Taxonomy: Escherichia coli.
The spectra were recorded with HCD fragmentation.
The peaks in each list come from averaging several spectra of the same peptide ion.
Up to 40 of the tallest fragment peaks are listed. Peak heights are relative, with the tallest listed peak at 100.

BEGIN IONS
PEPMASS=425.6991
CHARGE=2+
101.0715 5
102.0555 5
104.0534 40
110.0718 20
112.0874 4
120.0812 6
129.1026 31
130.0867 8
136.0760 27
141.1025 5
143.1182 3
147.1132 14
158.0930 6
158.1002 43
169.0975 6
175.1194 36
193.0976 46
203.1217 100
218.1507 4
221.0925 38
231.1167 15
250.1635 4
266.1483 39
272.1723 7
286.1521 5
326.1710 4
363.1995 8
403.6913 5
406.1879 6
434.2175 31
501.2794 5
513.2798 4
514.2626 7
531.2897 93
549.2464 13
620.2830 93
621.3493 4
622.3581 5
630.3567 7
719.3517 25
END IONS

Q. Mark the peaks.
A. 175.1194 y_1 +R | 434.2175 y_3 +MQ | 549.2464 y_4 +D | 620.2830 y_5 +A | 719.3517 y_6 +V | 231.1167 b_2 +MV | 158.0930 y_1-NH3 | 286.1521 y_2-NH3 | 203.1217 a_2 | 101.0715 imm(Q) | 104.0534 imm(M) | 112.0874 imm(R-NH3)

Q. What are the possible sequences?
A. MVADMQR - confident, 99%

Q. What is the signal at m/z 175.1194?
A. m/z 175.1194 = y_1; the last residue (R), charge 1+.

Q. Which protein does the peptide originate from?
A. Intermembrane transport protein PqiB (pqiB, P43671), residues 501 to 507.

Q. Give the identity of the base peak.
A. m/z 203.1217 is identified as a_2, representing the first 2 residues (MV), charge 1+, minus CO.

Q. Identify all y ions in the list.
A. y1, y3, y4, y5 and y6.